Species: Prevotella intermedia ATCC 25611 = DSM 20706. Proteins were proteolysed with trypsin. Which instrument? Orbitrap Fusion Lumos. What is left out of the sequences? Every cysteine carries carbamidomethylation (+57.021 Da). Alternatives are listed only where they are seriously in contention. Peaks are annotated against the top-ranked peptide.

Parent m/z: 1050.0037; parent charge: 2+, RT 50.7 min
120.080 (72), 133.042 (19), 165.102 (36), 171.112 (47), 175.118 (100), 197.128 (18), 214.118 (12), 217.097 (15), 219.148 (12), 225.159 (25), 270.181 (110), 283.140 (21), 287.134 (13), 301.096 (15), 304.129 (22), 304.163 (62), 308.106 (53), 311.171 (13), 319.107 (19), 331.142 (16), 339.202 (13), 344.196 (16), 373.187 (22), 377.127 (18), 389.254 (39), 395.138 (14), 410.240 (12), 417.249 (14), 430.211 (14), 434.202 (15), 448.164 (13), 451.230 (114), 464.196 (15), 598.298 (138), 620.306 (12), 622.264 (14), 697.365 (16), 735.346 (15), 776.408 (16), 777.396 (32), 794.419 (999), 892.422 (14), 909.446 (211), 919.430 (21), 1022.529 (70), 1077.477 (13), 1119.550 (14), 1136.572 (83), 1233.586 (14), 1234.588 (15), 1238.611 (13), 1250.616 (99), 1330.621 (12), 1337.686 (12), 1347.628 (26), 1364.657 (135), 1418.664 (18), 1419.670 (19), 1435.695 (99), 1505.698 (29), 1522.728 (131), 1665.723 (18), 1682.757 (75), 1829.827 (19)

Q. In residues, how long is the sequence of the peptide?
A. The peptide has 18 residues.

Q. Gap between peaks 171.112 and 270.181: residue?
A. They sit 99.069 apart, and that matches valine (V) (residue mass 99.068).

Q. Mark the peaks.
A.
175.12  y1 +R
304.16  y2 +E
451.23  y3 +F
598.30  y4 +F
697.37  y5 +V
794.42  y6 +P
909.45  y7 +D
1022.53  y8 +I
1136.57  y9 +N
1250.62  y10 +N
1364.66  y11 +N
1435.70  y12 +A
1522.73  y13 +S
1682.76  y14 +C
1829.83  y15 +F
171.11  b2 +IG
270.18  b3 +V
417.25  b4 +F
735.35  b7 +CSA
1077.48  b10 +NNN
287.13  y2-NH3
434.20  y3-NH3
776.41  y6-H2O
777.40  y6-NH3
892.42  y7-NH3
1119.55  y9-NH3
1233.59  y10-NH3
1347.63  y11-NH3
1418.66  y12-NH3
1505.70  y13-NH3
1665.72  y14-NH3
389.25  a4
197.13  int PV
301.10  int CSA-H2O
308.11  int FC
319.11  int CSA
344.20  int PVF
377.13  int FCS-H2O
395.14  int FCS
464.20  int GVFC
620.31  int PVFFE
120.08  immonium F
133.04  immonium C(cam)
1234.59  y10-NH3 13C
1419.67  y12-NH3 13C

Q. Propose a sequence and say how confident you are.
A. IGVFCSANNNIDPVFFER
Match confidence: 99%
Other candidates: none

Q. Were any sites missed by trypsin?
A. None.